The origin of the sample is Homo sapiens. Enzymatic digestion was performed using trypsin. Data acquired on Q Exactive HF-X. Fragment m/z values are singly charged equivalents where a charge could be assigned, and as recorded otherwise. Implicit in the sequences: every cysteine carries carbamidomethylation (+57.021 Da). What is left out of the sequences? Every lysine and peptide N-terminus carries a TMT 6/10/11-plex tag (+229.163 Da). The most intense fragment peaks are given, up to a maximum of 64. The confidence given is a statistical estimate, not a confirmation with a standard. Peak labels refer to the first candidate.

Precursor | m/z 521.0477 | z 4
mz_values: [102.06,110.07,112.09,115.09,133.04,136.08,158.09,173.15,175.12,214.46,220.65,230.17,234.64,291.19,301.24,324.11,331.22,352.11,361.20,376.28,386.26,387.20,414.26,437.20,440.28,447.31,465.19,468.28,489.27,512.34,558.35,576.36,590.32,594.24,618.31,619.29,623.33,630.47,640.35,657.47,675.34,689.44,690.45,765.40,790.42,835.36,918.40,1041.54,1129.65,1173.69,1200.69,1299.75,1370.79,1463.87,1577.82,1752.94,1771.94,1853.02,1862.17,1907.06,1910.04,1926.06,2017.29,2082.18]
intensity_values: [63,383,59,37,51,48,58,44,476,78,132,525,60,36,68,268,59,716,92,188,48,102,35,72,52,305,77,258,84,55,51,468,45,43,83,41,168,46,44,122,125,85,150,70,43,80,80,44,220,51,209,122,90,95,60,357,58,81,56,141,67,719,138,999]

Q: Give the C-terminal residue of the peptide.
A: Arginine (R)

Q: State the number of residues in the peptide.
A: It contains 15 residues.

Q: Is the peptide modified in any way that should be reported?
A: None to report.

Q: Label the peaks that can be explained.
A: y1 = 175.12 | y3 = 387.20 | y5 = 640.35 | y12 = 1463.87 | y14 = 1752.94 | b2 = 489.27 | b3 = 618.31 | b4 = 675.34 | b6 = 1129.65 | b7 = 1200.69 | b8 = 1299.75 | b9 = 1370.79 | b14 = 1907.06 | y1-NH3 = 158.09 | y5-NH3 = 623.33 | y7-NH3 = 765.40 | a1 = 301.24 | a3 = 590.32 | internal GPK = 512.34 | Imm-E = 102.06 | Imm-R-NH3 = 112.09 | Imm-C(cam) = 133.04 | intact tag = 230.17

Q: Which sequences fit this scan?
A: VCEGPKAVAAPRPDR
Probability correct: 99%